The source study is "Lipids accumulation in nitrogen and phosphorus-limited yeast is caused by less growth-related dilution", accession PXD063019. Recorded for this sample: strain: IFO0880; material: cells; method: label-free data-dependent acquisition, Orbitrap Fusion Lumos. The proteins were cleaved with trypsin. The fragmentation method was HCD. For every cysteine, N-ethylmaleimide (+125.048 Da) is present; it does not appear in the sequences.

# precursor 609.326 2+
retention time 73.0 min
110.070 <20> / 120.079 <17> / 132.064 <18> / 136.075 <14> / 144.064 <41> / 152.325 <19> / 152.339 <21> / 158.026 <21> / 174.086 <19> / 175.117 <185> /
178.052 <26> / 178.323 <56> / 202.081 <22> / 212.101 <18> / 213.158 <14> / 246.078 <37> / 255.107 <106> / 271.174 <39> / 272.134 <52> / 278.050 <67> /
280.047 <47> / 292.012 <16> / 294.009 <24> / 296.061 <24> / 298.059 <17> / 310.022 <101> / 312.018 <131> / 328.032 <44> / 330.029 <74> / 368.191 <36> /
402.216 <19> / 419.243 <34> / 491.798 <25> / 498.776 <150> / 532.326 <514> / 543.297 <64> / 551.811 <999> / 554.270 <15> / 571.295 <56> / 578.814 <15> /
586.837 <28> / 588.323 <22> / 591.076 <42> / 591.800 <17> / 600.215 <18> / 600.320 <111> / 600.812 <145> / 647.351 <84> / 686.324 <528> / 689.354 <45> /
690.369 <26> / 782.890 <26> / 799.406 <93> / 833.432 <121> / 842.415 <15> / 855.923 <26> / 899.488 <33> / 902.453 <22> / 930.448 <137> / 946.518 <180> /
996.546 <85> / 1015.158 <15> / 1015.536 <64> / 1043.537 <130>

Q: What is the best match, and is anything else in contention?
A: DRLWDIMIR [high]

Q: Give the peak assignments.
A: 551.81 = y8++ | 686.32 = b5+ | 532.33 = y4+ | 175.12 = y1+ | 946.52 = y7+ | 600.81 = precursor-NH3++ | 930.45 = b7+ | 1043.54 = b8+ | 833.43 = y6+ | 600.32 = precursor-H2O++ | 255.11 = b2-NH3+ | 799.41 = b6+ | 647.35 = y5+ | 1015.54 = a8+ | 543.30 = y8-NH3++ | 571.30 = b4+ | 272.13 = b2+ | 271.17 = y2-NH3+ | 368.19 = b3-NH3+ | 419.24 = y3+ | 902.45 = a7+ | 402.22 = y3-NH3+ | 554.27 = b4-NH3+

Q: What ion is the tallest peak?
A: m/z 551.811 is y8++: the last 8 residues (RLWDIMIR), charge 2+.

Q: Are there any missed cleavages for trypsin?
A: The chain stayed uncut after R2, which makes 1.

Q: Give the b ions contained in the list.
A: b2, b4, b5, b6, b7 and b8.

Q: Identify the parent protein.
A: RHTO0S08e07008g1_1 (RHTO0S_08e07008g, A0A061B7J6, Rhodotorula toruloides), residues 545 to 553 (other genes whose proteins hold it: 2).